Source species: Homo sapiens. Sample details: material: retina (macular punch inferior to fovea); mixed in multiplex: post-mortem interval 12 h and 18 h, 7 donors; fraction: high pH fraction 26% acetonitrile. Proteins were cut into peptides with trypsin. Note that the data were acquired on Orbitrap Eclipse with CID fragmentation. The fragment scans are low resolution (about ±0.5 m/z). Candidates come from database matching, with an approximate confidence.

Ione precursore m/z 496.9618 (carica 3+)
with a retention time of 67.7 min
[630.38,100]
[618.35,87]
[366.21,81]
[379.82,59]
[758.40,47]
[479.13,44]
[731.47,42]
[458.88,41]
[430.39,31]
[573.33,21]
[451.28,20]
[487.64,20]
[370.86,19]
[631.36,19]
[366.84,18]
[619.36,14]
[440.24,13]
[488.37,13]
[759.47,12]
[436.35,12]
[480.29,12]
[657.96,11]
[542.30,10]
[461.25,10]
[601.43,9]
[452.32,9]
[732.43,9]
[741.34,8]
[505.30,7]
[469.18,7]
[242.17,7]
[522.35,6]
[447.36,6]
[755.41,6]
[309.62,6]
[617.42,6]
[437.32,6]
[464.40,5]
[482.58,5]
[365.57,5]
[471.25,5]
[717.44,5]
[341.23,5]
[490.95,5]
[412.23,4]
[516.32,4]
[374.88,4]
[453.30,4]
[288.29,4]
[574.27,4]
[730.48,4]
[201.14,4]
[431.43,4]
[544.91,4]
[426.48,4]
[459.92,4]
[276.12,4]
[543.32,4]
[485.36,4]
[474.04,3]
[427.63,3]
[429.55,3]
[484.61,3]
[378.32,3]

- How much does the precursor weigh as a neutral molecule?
  (m/z − 1.00728) × 3 = 1487.864 Da.

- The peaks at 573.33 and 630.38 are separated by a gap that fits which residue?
  A difference of 57.05 is observed; it matches glycine (G), residue mass 57.02.

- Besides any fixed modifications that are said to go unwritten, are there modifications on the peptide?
  Yes. Present: a TMTpro tag on the N-terminus.

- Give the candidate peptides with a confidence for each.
  [TMTpro]-AELLQGGDLLR [99%]

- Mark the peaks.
  288.29	y(2)
366.21	b(4)²⁺
370.86	y(7)-H2O²⁺
379.82	y(7)²⁺
430.39	b(5)²⁺
436.35	y(8)²⁺
458.88	b(6)²⁺
487.64	b(7)²⁺
505.30	b(2)
516.32	y(4)
573.33	y(5)
574.27	y(5) isotope
601.43	b(9)²⁺
618.35	b(3)
619.36	b(3) isotope
630.38	y(6)
631.36	y(6) isotope
657.96	b(10)²⁺
731.47	b(4)
732.43	b(4) isotope
758.40	y(7)
759.47	y(7) isotope

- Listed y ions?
  y2, y4, y5, y6, y7 and y8.

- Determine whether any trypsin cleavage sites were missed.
  There are none.

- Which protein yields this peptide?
  Vesicle transport protein SEC20 (BNIP1, Q12981), residues 112 to 122.

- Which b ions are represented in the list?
  b2, b3, b4, b5, b6, b7, b9 and b10.